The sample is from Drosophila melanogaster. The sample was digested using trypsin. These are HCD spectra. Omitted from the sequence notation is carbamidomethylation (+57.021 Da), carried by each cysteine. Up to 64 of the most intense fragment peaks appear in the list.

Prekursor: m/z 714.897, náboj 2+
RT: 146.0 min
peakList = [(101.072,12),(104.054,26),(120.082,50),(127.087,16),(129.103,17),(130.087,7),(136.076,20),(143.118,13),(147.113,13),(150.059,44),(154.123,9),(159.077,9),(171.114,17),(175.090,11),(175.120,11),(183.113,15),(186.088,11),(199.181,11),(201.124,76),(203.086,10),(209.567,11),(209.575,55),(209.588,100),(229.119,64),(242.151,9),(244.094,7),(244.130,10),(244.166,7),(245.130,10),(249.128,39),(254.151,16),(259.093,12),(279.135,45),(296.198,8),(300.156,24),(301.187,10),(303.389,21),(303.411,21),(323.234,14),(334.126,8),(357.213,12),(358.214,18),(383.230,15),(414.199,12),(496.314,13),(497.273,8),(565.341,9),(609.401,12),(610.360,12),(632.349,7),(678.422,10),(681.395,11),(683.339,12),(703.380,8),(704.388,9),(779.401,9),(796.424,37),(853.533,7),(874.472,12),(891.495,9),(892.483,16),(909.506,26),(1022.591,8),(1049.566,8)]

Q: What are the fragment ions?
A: 104.054 immonium M; 150.059 y1; 201.124 a2; 229.119 b2; 249.128 y2; 300.156 b3; 383.230 int(PTAL); 414.199 b4; 496.314 int(PTALL); 609.401 int(PTALLL); 683.339 b7; 779.401 b8-NH3; 796.424 b8; 891.495 b9-H2O; 892.483 b9-NH3; 909.506 b9; 1022.591 b10

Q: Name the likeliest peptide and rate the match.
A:
  DLANPTALLLSAVM: 0.99

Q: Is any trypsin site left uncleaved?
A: No missed sites.

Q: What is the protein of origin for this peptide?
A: Probable isocitrate dehydrogenase [NAD] subunit alpha, mitochondrial (Idh3a, Q9VWH4), residues 315 to 328.

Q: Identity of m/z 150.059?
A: m/z 150.059 is y1: the last residue (M), charge 1+.